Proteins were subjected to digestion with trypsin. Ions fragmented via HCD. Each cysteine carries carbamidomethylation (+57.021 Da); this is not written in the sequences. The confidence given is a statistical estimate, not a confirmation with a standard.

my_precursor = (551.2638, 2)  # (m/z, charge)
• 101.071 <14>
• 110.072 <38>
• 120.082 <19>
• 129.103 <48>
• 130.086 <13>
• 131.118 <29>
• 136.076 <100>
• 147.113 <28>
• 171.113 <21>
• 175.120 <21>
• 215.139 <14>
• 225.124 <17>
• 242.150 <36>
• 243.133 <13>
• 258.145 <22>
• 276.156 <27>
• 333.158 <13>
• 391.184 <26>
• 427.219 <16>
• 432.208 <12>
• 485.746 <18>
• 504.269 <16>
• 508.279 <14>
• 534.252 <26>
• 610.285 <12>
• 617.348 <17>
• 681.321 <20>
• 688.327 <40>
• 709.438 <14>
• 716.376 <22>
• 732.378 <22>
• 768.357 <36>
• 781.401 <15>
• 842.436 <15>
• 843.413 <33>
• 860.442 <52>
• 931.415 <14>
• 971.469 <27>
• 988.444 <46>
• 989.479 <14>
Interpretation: IGYSASDFNK
ID confidence: firm, 99%
Other candidates: none
Chemical formula: C49H72N12O17
Calculated mass: 1100.5138 Da
Intensity explained: 36%
Bond coverage: 6 of 9
Order taken from the database: S6-N9
Ion assignments: y1 147.113, y5 610.285, y6 681.321, y7 768.357, y8 931.415, y9 988.444, b2 171.113, y1-H2O 129.103, y1-NH3 130.086, imm F 120.082, imm Y 136.076